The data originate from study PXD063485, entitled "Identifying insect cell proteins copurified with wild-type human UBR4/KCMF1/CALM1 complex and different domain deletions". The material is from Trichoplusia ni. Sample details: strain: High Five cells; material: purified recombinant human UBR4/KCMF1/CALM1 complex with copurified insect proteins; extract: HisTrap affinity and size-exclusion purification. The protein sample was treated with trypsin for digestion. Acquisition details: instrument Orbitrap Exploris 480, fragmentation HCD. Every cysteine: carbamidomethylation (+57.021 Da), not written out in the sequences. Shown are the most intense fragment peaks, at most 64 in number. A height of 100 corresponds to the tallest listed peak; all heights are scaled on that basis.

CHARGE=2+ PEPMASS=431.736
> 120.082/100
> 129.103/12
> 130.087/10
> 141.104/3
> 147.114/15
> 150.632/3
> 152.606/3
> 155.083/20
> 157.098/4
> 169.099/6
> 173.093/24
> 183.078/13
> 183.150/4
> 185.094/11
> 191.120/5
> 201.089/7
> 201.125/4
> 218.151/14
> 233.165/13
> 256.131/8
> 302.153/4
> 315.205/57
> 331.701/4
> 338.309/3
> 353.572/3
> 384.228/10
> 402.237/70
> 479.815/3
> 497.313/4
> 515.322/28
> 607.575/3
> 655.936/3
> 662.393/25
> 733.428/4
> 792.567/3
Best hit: EAFLSPAK
Certainty: 0.99
Mods: none | Monoisotopic mass: 861.4596 Da | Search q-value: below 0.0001 | Protein: Spectrin alpha chain isoform X1 (LOC113494614, A0A7E5VKL6) | Residues: 1428-1435 | Protein's organism: Trichoplusia ni | Residues whose order the peaks leave open: none
Assigned peaks: Imm-F (120.082), y4+ (402.237), y3+ (315.205), y5+ (515.322), y6+ (662.393), a2+ (173.093), y1+ (147.114), y2+ (218.151), b2-H2O+ (183.078), y1-H2O+ (129.103), internal-SP (185.094), y4-H2O+ (384.228), y1-NH3+ (130.087), internal-SPA (256.131), b2+ (201.089), internal-PA (169.099), y6++ (331.701), y7+ (733.428), y5-H2O+ (497.313), y2-NH3+ (201.125), internal-SP-CO (157.098), internal-PA-CO (141.104)